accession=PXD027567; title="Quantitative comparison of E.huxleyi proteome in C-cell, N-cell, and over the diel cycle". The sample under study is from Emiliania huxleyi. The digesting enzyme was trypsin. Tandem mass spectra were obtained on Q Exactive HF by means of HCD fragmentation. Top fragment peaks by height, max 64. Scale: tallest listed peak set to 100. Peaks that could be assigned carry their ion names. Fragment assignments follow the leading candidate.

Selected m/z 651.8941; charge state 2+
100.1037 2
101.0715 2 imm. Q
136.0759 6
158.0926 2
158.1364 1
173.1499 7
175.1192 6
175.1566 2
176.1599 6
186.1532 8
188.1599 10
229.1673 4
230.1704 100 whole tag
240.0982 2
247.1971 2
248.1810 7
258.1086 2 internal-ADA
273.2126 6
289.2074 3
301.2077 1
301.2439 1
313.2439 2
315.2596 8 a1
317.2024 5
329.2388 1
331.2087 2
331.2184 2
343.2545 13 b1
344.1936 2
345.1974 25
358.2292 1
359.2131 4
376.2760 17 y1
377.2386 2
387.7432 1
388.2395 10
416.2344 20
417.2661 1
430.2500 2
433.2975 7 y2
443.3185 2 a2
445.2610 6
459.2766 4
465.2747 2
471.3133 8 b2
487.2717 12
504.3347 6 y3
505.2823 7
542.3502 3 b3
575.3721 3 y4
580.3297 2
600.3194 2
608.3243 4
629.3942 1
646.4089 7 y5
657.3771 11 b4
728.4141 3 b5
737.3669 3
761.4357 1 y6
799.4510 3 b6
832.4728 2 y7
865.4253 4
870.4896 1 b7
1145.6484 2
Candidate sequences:
* [+229.1629]-LQADAAAGK[+229.1629]	very strong
PTMs: a TMT 6/10/11-plex tag on the N-terminus and a TMT 6/10/11-plex tag on K9; Monoisotopic mass: 1301.7709 Da; Measured neutral mass: 1301.774 Da; Residues the ladder does not order: none